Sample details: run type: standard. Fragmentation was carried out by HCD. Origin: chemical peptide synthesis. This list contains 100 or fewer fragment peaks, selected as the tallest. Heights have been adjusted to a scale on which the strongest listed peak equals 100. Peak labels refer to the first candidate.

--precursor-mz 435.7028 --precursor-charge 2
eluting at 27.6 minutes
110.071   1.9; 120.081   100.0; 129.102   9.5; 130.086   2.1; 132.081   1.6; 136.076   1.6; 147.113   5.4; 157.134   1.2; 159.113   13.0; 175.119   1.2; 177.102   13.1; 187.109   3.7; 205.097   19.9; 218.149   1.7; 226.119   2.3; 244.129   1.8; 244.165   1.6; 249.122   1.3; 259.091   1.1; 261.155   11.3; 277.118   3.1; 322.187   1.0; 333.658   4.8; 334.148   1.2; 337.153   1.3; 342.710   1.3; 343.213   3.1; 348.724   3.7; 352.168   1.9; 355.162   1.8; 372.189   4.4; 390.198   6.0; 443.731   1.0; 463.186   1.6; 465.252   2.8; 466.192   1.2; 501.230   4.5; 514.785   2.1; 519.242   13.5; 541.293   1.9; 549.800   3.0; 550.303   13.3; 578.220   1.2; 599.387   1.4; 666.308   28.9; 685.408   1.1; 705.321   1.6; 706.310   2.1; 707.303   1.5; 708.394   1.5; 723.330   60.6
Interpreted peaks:
| m/z | ion |
|---|---|
| 120.081 | immonium F |
| 723.330 | y6 |
| 666.308 | y5 |
| 205.097 | b2 |
| 519.242 | y4 |
| 177.102 | a2 |
| 261.155 | y2 |
| 129.102 | y1-H2O |
| 390.198 | y3 |
| 147.113 | y1 |
| 333.658 | y5++ |
| 501.230 | y4-H2O |
| 372.189 | y3-H2O |
| 277.118 | internal FE |
| 706.310 | y6-NH3 |
| 130.086 | y1-NH3 |
| 352.168 | b3 |
| 244.129 | y2-NH3 |
| 705.321 | y6-H2O |
| 249.122 | internal FE-CO |
| 259.091 | internal EE |
Potential peptides:
- FGFEENK - confident
Mods: none
Elemental formula: C40H55N9O13
Precursor error: -1.0 ppm
Matched intensity: 79%
Bond coverage: 6 of 6
Neutral mass: 869.391 Da